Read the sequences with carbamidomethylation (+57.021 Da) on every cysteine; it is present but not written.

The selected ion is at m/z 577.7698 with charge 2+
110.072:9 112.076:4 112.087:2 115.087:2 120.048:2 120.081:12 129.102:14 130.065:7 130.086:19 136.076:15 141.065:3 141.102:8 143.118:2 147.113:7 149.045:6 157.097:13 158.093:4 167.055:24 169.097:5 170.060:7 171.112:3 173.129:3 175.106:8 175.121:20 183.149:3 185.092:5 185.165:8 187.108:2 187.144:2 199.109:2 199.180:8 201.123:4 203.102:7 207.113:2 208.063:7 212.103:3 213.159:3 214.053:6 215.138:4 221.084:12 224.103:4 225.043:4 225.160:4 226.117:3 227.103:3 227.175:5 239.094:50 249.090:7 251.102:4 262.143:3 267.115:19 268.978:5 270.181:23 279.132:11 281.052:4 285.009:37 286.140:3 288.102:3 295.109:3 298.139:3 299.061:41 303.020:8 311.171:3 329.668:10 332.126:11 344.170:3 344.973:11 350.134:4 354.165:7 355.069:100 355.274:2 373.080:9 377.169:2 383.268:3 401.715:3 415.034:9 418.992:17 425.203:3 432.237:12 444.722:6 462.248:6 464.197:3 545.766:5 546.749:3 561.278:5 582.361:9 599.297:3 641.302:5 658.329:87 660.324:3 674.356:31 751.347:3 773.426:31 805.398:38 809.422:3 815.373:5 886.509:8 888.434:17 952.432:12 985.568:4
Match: TTM(+15.99)FPEAWR, probability 0.99
Modifications: oxidation on M3
Theoretical neutral mass: 1153.5226 Da
Bond coverage: 6 of 8
Observed mass: 1153.525 Da
Annotation:
112.087 imm(R-NH3)
120.081 imm(F)
158.093 y1-NH3
175.106 a2
175.121 y1
185.092 b2-H2O
203.102 b2
286.140 b3-CH4SO
298.139 int(PEA)
329.668 y5(2+)
332.126 b3-H2O
344.170 y2-NH3
350.134 b3
432.237 y3
545.766 prec-CH4SO(2+)
561.278 y4
641.302 y5-NH3
658.329 y5
805.398 y6
888.434 y7-CH4SO
952.432 y7

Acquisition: Digestion enzyme: trypsin. The spectra come from Q Exactive, and fragmentation was by HCD.